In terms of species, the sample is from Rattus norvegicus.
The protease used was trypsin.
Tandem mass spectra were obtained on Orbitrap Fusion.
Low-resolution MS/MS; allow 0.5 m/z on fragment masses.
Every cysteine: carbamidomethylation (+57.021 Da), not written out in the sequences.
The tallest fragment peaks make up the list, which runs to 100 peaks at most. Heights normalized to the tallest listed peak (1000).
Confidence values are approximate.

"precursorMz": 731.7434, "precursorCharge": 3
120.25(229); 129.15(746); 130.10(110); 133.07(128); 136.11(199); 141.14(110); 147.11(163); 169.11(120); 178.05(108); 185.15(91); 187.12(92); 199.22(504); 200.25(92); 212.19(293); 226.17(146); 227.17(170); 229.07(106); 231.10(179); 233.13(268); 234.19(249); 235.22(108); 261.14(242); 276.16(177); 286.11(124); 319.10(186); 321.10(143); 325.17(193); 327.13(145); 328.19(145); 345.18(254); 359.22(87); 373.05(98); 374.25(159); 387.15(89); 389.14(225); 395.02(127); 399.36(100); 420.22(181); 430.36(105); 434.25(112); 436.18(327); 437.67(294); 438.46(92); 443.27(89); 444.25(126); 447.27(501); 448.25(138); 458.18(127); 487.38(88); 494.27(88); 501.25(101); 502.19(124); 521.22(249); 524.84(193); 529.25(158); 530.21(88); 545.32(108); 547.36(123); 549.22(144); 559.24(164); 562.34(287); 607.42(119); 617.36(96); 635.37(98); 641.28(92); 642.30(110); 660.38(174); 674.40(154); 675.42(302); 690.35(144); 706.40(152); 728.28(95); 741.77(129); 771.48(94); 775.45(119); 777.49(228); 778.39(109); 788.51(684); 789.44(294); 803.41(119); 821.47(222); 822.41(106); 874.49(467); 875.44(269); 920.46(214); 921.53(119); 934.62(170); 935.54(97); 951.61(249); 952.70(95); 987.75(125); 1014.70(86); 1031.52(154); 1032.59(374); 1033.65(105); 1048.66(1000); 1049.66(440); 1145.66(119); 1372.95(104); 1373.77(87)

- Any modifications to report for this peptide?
  None.

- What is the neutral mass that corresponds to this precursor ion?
  Applying (m/z − 1.00728) × 3 yields 2192.208 Da.

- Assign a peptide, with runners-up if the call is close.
  1. FKLGLDFPNLPYLIDGSRK (0.99)

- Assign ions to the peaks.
  147.11 y(1) | 447.27 y(4) | 562.34 y(5) | 675.42 y(6) | 788.51 y(7) | 951.61 y(8) | 1048.66 y(9) | 524.84 y(9)^2+ | 276.16 b(2) | 674.40 b(6) | 821.47 b(7) | 1032.59 b(9) | 1145.66 b(10) | 129.15 y(1)-H2O | 545.32 y(5)-NH3 | 771.48 y(7)-NH3 | 136.11 imm. Y | 448.25 y(4) iso1 | 789.44 y(7) iso1 | 822.41 b(7) iso1 | 952.70 y(8) iso1 | 1033.65 b(9) iso1 | 1049.66 y(9) iso1